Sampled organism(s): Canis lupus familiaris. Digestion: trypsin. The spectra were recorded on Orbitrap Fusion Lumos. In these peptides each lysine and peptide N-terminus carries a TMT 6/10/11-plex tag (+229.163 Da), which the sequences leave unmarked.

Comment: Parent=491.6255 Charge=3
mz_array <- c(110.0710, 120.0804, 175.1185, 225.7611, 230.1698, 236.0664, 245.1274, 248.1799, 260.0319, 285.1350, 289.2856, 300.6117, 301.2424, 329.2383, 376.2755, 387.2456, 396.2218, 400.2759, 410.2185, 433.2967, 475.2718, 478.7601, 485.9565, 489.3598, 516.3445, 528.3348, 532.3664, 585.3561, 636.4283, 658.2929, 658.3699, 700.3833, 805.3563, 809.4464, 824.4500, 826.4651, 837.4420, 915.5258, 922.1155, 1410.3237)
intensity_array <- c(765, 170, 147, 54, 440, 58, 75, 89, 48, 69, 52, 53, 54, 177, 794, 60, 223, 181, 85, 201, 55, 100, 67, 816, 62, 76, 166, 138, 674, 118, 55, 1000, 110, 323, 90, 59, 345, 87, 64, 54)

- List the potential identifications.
  VAQGDHFIK
Certainty: secure, 99%
Could also be: -

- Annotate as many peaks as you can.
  {"110.07": "H immonium", "120.08": "F immonium", "230.17": "tag ion", "285.14": "int(HF)", "301.24": "a1", "329.24": "b1", "376.28": "y1", "387.25": "y4²⁺", "400.28": "b2", "410.22": "b6-H2O²⁺", "489.36": "y2", "528.33": "b3", "585.36": "b4", "636.43": "y3", "700.38": "b5", "809.45": "a6", "837.44": "b6"}

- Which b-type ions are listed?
  b1, b2, b3, b4, b5 and b6.